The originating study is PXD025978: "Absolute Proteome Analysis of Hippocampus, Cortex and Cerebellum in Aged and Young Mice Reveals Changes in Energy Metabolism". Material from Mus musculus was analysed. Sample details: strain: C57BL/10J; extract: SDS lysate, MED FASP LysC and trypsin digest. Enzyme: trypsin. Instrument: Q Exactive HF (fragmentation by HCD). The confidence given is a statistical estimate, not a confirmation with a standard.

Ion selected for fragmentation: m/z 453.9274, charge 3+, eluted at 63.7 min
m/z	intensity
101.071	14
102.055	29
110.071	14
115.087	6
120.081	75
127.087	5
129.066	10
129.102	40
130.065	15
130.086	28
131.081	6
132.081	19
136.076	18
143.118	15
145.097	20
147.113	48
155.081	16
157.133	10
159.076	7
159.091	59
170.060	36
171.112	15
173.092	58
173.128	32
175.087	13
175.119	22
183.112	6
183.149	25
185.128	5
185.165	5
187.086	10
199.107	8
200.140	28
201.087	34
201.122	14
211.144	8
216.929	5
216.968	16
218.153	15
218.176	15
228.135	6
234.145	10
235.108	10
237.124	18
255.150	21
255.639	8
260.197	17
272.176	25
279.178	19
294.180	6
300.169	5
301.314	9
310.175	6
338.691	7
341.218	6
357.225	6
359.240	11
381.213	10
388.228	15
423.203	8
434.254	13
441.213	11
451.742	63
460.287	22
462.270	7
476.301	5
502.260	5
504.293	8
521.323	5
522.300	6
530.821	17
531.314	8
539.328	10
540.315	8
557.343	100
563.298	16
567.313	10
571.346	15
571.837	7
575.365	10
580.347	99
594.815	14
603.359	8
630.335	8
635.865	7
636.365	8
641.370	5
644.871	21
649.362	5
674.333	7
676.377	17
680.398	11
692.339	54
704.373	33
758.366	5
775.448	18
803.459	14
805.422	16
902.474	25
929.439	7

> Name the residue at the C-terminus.
Arginine (R).

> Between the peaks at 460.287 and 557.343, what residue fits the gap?
The difference is 97.056, which corresponds to proline (P), residue mass 97.053.

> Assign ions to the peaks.
175.12 [y1+]; 359.24 [y3+]; 460.29 [y4+]; 557.34 [y5+]; 279.18 [y5++]; 530.82 [y9++]; 580.35 [y10++]; 644.87 [y11++]; 201.09 [b2+]; 704.37 [b6+]; 539.33 [y5-H2O+]; 540.32 [y5-NH3+]; 522.30 [y9-NH3++]; 571.35 [y10-H2O++]; 571.84 [y10-NH3++]; 635.87 [y11-H2O++]; 636.37 [y11-NH3++]; 173.09 [a2+]; 676.38 [a6+]; 357.23 [int(VTR)]; 504.29 [int(VTRF)]; 102.06 [immonium E]; 120.08 [immonium F]

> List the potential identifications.
  AEVTRFVPTALR [0.99]
Probably mixed in: WLGTPIEEMRK, 3+, precursor 453.91. Ions: 147.11 [y1+]; 300.17 [b2+]; 434.25 [y3+]; 563.30 [y4+]; 692.34 [y5+]; 805.42 [y6+]; 902.47 [y7+]